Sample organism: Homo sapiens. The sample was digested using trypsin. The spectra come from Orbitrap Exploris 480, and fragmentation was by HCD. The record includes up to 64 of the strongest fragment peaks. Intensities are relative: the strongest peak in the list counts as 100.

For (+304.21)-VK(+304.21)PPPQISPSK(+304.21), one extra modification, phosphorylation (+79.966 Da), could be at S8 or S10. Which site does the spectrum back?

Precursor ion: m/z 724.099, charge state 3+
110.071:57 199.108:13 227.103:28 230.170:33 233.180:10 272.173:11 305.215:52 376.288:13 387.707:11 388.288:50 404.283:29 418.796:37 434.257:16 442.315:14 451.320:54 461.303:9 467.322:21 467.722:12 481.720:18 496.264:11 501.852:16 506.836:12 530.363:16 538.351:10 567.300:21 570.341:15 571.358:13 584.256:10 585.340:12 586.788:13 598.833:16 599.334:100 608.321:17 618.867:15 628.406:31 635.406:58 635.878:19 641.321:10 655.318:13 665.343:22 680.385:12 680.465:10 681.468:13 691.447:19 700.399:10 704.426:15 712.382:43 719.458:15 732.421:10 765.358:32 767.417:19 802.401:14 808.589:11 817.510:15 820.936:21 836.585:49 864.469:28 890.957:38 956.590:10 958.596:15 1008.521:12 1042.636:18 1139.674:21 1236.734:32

The observation of y2 at 538.351 and y3 at 635.406 is consistent with S8 and inconsistent with S10. The peptide is (+304.21)-VK(+304.21)PPPQIS(+79.97)PSK(+304.21), with the modification on S8.

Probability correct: 99%
Ions assigned: [(451.320, "y1"), (538.351, "y2"), (635.406, "y3"), (802.401, "y4"), (404.283, "b1"), (836.585, "b2"), (418.796, "b2^2"), (467.322, "b3^2"), (628.406, "b6^2"), (704.426, "y4-H3PO4"), (817.510, "y5-H3PO4"), (1139.674, "y8-H3PO4"), (570.341, "y8-H3PO4^2"), (1236.734, "y9-H3PO4"), (618.867, "y9-H3PO4^2"), (719.458, "b8-H3PO4^2"), (376.288, "a1"), (808.589, "a2"), (691.447, "precursor-H3PO4^3"), (305.215, "tag ion")]